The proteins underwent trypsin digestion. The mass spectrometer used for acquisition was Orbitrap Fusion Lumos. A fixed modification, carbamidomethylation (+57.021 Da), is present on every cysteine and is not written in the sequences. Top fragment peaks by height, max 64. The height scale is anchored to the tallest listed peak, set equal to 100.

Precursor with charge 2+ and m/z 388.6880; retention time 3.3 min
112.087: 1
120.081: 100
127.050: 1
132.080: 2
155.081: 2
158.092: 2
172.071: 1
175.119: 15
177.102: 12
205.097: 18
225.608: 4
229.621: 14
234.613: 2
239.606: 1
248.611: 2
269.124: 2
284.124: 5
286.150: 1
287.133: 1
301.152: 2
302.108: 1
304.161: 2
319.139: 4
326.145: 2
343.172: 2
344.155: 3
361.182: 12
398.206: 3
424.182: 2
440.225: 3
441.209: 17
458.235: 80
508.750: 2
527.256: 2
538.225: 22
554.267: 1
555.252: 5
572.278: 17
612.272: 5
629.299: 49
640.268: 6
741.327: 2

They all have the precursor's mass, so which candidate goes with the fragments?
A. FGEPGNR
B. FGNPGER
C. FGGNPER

Choose B, FGNPGER. Matched b and y ions stand at 4 for A, 9 for B and 5 for C.

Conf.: 99%
Interpreted peaks: imm. F at 120.08, y4 at 458.24, y6 at 629.30, b2 at 205.10, y4-NH3 at 441.21, y5 at 572.28, y1 at 175.12, y4 2+ at 229.62, a2 at 177.10, y3 at 361.18, y5-NH3 at 555.25, y6-NH3 at 612.27, int(PGE) at 284.12, b3 at 319.14, y3-NH3 at 344.16, y4-H2O at 440.23, y2 at 304.16, y1-NH3 at 158.09, int(GNPG) at 326.15, int(GNP) at 269.12, int(PG) at 155.08, y3-H2O at 343.17, y5-H2O at 554.27, int(GN) at 172.07, imm. R-NH3 at 112.09, y2-H2O at 286.15, y2-NH3 at 287.13